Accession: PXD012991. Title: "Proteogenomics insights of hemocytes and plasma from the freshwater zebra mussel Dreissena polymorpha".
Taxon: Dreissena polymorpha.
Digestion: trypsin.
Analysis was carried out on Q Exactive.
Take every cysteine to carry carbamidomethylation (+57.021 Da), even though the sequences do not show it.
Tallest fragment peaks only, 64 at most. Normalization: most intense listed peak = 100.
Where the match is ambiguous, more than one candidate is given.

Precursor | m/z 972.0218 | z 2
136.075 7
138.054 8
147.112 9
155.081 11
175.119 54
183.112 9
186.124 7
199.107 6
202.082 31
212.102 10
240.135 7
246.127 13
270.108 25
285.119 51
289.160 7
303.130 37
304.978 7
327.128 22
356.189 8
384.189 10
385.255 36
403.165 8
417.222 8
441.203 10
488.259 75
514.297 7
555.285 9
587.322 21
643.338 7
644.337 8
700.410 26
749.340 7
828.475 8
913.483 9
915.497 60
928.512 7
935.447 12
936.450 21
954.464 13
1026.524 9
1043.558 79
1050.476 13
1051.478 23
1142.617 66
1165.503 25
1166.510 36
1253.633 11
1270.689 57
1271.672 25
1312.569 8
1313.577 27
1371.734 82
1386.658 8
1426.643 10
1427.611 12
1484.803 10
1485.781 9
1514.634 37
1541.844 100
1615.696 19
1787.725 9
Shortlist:
  SNTVGLTQVQSQLVAQNR [very high, 99%]
Mods: none; Elemental formula: C80H139N27O29; Error: +3.0 ppm; Intensity explained: 60%; Observed mass: 1942.029 Da; Order not shown by the fragments: none
Annotated peaks: 175.119 [y(1)], 289.160 [y(2)], 417.222 [y(3)], 488.259 [y(4)], 587.322 [y(5)], 700.410 [y(6)], 828.475 [y(7)], 915.497 [y(8)], 1043.558 [y(9)], 1142.617 [y(10)], 1270.689 [y(11)], 1371.734 [y(12)], 1484.803 [y(13)], 1541.844 [y(14)], 928.512 [y(17)++], 202.082 [b(2)], 303.130 [b(3)], 1026.524 [y(9)-NH3], 285.119 [b(3)-H2O], 384.189 [b(4)-H2O], 441.203 [b(5)-H2O], 555.285 [b(6)-NH3]
Probable co-eluting peptide: GPGDTSNFDDYEEEPLR, charge 2, m/z 970.91; its peaks: 155.081 [b(2)], 212.102 [b(3)], 327.128 [b(4)], 385.255 [y(3)], 514.297 [y(4)], 643.338 [y(5)], 935.447 [y(7)], 1050.476 [y(8)], 1165.503 [y(9)], 1312.569 [y(10)]